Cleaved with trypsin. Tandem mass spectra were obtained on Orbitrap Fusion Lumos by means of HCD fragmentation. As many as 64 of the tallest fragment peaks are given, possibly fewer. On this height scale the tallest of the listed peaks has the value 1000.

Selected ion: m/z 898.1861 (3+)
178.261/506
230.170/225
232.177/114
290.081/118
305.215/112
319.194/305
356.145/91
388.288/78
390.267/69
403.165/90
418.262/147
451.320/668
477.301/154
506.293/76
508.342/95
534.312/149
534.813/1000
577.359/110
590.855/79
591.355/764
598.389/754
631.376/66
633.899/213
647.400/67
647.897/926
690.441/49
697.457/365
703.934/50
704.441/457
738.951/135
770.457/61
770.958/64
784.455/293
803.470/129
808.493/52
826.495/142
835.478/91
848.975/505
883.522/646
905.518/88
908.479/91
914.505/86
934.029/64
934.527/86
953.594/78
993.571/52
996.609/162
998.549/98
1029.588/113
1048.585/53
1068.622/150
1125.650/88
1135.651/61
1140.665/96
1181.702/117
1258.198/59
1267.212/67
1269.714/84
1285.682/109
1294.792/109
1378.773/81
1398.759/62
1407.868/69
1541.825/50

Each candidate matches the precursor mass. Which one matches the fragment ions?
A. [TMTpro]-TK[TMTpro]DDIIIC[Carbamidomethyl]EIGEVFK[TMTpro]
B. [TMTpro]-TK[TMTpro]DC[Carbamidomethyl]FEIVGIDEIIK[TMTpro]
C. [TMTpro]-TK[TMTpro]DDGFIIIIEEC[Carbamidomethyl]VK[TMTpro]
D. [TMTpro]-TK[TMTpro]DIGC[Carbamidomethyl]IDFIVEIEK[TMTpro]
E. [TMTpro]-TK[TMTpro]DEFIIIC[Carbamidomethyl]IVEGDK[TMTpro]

(A)
Compare the matched b and y ions: 24 for A, 3 for B, 7 for C, 5 for D and 3 for E.

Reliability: 99%
Fragment assignments:
ion	m/z
internal-C[Carbamidomethyl]E	290.081
whole tag	305.215
internal-IC[Carbamidomethyl]E	403.165
y1	451.320
b3^2+	477.301
b4^2+	534.813
b5^2+	591.355
y2	598.389
b6^2+	647.897
y3	697.457
b7^2+	704.441
b8^2+	784.455
y4-18	808.493
y4	826.495
b9^2+	848.975
y5	883.522
b10^2+	905.518
b11^2+	934.029
b11^2+ isotope	934.527
b3	953.594
y6	996.609
b12^2+	998.549
b4	1068.622
y7	1125.650
b5	1181.702
y8	1285.682
b6	1294.792
y9	1398.759
b7	1407.868